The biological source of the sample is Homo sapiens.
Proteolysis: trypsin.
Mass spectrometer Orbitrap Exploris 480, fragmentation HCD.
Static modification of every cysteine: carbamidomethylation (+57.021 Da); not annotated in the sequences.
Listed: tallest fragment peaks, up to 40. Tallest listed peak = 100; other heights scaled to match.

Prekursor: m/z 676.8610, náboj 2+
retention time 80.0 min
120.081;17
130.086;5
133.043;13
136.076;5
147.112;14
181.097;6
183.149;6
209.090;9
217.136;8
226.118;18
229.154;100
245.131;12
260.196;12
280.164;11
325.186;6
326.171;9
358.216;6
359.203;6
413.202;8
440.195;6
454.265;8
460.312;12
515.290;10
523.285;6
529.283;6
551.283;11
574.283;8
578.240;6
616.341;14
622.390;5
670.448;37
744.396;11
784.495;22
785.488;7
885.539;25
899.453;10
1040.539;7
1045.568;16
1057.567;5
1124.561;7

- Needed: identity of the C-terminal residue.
  K = lysine.

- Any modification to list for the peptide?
  Yes. To report: cyclisation to pyroglutamate on the N-terminus.

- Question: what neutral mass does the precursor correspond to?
  Mass (neutral) 1351.707 Da, computed as (m/z − 1.00728) × 2.

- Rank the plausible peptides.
  - (pyro)-QPVCTNPLSILK, 99%

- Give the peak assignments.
  130.086 [y(1)-17]; 133.043 [immonium C(cam)]; 147.112 [y(1)]; 181.097 [a(2)]; 209.090 [b(2)]; 260.196 [y(2)]; 280.164 [a(3)]; 325.186 [NPL internal]; 460.312 [y(4)]; 523.285 [y(9)^2+]; 670.448 [y(6)]; 784.495 [y(7)]; 885.539 [y(8)]; 1045.568 [y(9)]